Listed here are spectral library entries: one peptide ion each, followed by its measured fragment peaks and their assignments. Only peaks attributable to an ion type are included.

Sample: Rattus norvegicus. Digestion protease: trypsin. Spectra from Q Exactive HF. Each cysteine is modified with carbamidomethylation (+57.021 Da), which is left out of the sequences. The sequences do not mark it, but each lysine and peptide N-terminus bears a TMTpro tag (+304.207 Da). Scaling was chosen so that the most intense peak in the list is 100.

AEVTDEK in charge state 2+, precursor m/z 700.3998
305.2141=12.23 (whole tag)
348.2561=8.50 (a1)
376.2512=11.69 (b1)
451.3191=13.31 (y1)
477.2996=2.24 (a2)
505.2934=19.70 (b2)
562.3506=1.66 (y2-H2O)
576.3666=3.07 (a3)
580.3615=18.70 (y2)
604.3616=12.50 (b3)
695.3889=7.91 (y3)
705.4100=7.71 (b4)
796.4362=14.88 (y4)
820.4357=25.29 (b5)
895.5032=7.16 (y5)
921.4797=1.68 (a6)
949.4789=10.52 (b6)
1006.5339=1.35 (y6-H2O)
1024.5447=7.37 (y6)
1399.7905=100.00 (precursor)
Estimated confidence: high, 99%

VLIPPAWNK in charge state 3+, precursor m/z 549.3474
159.0918=26.56 (imm(W))
266.1502=7.80 (PPA internal)
305.2148=31.78 (whole tag)
376.2887=8.00 (a1)
404.2832=28.78 (b1)
451.3204=100.00 (y1)
517.3674=53.43 (b2)
565.3635=19.68 (y2)
602.4564=5.49 (a3)
630.4517=50.14 (b3)
751.4434=9.69 (y3)
822.4800=6.09 (y4)
824.5565=3.46 (b5)
919.5336=8.88 (y5)
1016.5861=10.23 (y6)
Estimated confidence: high, 99%

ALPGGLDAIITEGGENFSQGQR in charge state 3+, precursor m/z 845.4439
120.0808=4.45 (imm(F))
175.1190=11.80 (y1)
197.1285=3.30 (IT-H2O internal)
212.1030=3.11 (PGG internal)
215.1391=3.49 (IT internal)
229.1184=3.56 (LD internal)
286.1401=4.56 (GLD internal)
300.1557=3.13 (LDA internal)
305.2146=4.71 (whole tag)
360.1994=9.69 (y3)
376.2519=14.23 (b1)
440.2143=52.88 (PGGLD internal)
461.3410=2.86 (a2)
488.2582=4.10 (y4)
489.3361=100.00 (b2)
511.2516=9.31 (PGGLDA internal)
575.2903=13.75 (y5)
643.4108=18.35 (b4)
700.4322=58.45 (b5)
722.3587=10.94 (y6)
785.5215=3.20 (a6)
813.5161=20.09 (b6)
819.3763=3.11 (y7-NH3)
836.4014=17.93 (y7)
928.5432=56.35 (b7)
965.4440=7.76 (y8)
999.5806=80.42 (b8)
1022.4658=20.32 (y9)
1062.4636=5.53 (y10-NH3)
1079.4877=62.50 (y10)
1084.6711=2.92 (a9)
1112.6661=24.40 (b9)
1190.5153=5.63 (y11-H2O)
1208.5303=24.50 (y11)
1225.7491=5.80 (b10)
1292.5592=6.72 (y12-NH3)
1309.5776=49.56 (y12)
1405.6465=4.35 (y13-NH3)
1422.6627=25.90 (y13)
1535.7434=3.01 (y14)
Estimated confidence: high, 99%